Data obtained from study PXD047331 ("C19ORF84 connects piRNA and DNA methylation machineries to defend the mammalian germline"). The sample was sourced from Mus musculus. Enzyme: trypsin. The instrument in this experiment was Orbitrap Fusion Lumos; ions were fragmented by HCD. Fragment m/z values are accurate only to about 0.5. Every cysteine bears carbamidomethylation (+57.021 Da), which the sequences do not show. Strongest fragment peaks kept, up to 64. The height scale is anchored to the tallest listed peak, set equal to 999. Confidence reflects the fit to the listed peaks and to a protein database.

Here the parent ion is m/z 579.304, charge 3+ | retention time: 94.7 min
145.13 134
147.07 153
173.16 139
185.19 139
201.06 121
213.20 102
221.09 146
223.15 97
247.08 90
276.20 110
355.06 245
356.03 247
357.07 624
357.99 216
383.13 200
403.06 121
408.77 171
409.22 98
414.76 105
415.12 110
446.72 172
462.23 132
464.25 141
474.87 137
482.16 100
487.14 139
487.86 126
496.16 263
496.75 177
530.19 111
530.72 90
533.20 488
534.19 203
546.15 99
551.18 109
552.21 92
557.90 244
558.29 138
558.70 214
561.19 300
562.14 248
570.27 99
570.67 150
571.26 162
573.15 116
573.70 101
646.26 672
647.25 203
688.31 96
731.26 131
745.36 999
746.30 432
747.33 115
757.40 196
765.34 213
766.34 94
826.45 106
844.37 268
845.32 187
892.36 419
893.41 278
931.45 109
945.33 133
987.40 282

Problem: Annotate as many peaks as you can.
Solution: 147.07 -> y1+ +K, 276.20 -> y2+ +E, 462.23 -> y3+ +W, 533.20 -> y4+ +A, 646.26 -> y5+ +L, 745.36 -> y6+ +V, 892.36 -> y7+ +M[Oxidation], 446.72 -> y7++, 357.07 -> b3+ +LDK, 688.31 -> b6+ +ETT, 844.37 -> b8+ +GV, 201.06 -> a2+, 496.16 -> y8++ or b9++, 357.99 -> b3+ iso1, 534.19 -> y4+ iso1, 647.25 -> y5+ iso1, 746.30 -> y6+ iso1, 845.32 -> b8+ iso1, 893.41 -> y7+ iso1

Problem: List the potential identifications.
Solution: LDKETTGVM[Oxidation]VLAWEK (confident)

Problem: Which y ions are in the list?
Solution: y1, y2, y3, y4, y5, y6 and y7.

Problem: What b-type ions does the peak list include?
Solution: b3, b6 and b8.